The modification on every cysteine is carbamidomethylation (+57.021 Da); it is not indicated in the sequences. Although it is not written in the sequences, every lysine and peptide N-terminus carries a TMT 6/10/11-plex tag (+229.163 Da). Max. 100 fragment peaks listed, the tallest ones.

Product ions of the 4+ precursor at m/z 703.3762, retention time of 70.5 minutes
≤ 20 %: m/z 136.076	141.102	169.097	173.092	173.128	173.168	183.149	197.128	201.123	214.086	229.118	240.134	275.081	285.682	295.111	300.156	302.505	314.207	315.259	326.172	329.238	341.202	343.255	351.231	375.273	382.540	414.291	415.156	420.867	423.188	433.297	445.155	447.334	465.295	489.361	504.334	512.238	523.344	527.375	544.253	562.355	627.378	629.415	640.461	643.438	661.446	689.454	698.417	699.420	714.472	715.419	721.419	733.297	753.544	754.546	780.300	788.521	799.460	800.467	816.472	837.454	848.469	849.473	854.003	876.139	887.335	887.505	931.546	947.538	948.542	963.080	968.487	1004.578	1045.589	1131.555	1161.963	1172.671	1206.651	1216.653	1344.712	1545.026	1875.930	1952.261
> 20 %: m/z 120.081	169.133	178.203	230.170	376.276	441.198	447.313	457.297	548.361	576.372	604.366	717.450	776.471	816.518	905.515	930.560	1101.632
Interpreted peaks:
  120.08 immonium F
  141.10 internal AP-CO
  169.10 internal AP
  169.13 internal PV-CO
  173.09 internal TA
  197.13 internal PV
  201.12 internal VE-CO
  229.12 internal VE
  230.17 intact tag
  295.11 internal FM(ox)
  315.26 a1
  326.17 internal PVE
  343.26 b1
  376.28 y1
  441.20 internal PVED
  447.31 y2
  457.30 b2
  548.36 y3
  576.37 a3
  604.37 b3
  643.44 y4-H2O
  661.45 y4
  689.45 a4
  717.45 b4
  776.47 y5
  788.52 a5
  816.52 b5
  887.51 y6-H2O
  905.52 y6
  930.56 b6
  1004.58 y7
  1045.59 b7
  1101.63 y8
  1172.67 y9
  1216.65 b10
  1344.71 b11
Best candidate: INFLVNN(deam)GGGQFM(ox)APVEDITAK (very likely); alternatively INFLVN(deam)NGGGQFM(ox)APVEDITAK (long shot)
Molecular formula: C120[13C]8H202N28[15N]2O38S
Mass error: +1.1 ppm
Intensity explained: 66%
Cleavages seen: 18 of 21
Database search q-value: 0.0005
Observed mass: 2809.476 Da

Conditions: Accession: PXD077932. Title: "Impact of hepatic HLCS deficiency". Taxon: Mus musculus. The sample: run type: fraction series; material: liver; genotype: Hlcs floxed; time: 24 h fasted; tmt mix: eGFP-injected control and iCre-injected Hlcs liver knockout; fraction: 10. The protein sample was treated with trypsin for digestion. These are HCD spectra acquired on Orbitrap Fusion Lumos.